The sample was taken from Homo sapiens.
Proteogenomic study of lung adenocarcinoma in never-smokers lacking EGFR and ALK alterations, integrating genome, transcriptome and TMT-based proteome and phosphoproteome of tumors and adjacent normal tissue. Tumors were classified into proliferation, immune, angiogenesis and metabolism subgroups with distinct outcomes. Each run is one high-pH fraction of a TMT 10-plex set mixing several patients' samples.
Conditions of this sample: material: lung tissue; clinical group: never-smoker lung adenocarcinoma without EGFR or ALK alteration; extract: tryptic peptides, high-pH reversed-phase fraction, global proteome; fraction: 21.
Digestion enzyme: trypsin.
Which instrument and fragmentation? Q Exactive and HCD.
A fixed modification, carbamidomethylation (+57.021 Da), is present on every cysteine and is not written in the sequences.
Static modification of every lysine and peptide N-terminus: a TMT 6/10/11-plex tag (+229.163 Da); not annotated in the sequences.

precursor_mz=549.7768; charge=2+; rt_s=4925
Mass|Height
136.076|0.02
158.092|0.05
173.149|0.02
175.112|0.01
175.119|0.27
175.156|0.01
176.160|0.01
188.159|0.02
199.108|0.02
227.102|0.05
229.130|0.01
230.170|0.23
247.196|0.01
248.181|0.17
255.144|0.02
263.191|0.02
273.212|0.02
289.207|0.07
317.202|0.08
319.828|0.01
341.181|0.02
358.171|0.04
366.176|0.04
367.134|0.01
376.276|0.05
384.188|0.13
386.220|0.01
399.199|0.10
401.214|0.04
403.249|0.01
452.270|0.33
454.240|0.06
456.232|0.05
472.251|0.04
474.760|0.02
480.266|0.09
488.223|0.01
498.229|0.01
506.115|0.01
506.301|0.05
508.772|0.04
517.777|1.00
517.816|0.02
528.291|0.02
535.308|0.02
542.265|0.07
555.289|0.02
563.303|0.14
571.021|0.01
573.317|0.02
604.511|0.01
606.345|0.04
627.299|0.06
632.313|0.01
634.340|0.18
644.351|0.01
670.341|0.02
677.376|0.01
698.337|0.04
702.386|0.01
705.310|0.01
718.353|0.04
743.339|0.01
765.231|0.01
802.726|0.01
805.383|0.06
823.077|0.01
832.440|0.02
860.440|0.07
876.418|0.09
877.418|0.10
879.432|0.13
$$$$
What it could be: {"SYM(ox)APER": 0.95}
Modifications: oxidation on M3 | Calculated monoisotopic mass: 1097.5378 Da | Precursor error: +1.1 ppm | Bond coverage: 5 of 6 | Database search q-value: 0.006 | Taxon: Homo sapiens
Explained peaks:
175.119 y1
401.214 y3
472.251 y4
317.202 b1
480.266 b2
627.299 b3
698.337 b4
158.092 y1-17
384.188 y3-17
454.240 y4-18
555.289 y5-64
718.353 y6-64
563.303 b3-64
634.340 b4-64
860.440 b6-64
289.207 a1
452.270 a2
670.341 a4
517.777 p-64(2+)
136.076 imm Y
230.170 whole tag